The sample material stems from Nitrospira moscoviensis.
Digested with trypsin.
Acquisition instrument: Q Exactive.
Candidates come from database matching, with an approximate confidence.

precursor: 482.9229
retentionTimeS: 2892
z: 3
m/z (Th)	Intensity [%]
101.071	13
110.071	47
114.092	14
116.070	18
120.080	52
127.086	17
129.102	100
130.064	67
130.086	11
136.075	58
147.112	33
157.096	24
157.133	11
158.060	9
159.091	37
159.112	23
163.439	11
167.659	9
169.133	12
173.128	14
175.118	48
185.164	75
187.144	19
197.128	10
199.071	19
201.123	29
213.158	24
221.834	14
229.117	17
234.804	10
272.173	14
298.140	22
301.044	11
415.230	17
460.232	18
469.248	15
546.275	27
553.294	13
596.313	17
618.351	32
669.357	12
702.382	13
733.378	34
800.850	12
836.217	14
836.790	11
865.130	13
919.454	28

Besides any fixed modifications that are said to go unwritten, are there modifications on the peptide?
No.

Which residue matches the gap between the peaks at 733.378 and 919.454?
Observed difference: 186.076. Matching residue: tryptophan (W). Residue mass: 186.079.

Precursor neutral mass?
Multiplying (m/z − 1.00728) by 3 gives a neutral mass of 1445.747 Da.

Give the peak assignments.
147.112 y1, 618.351 y5, 733.378 y6, 919.454 y7, 460.232 y7(2+), 213.158 b2, 129.102 y1-H2O, 130.086 y1-NH3, 185.164 a2, 159.091 W immonium

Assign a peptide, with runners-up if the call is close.
IVESVWDDSLRK
Estimated confidence: 0.99

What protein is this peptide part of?
Glycosyltransferase 2-like domain-containing protein (NITMOv2_3522, A0A0K2GGF4), residues 58 to 69.

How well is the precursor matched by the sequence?
From the calculated m/z, 482.9244, an error of -3.2 ppm follows.

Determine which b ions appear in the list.
b2.

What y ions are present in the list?
y1, y5, y6 and y7.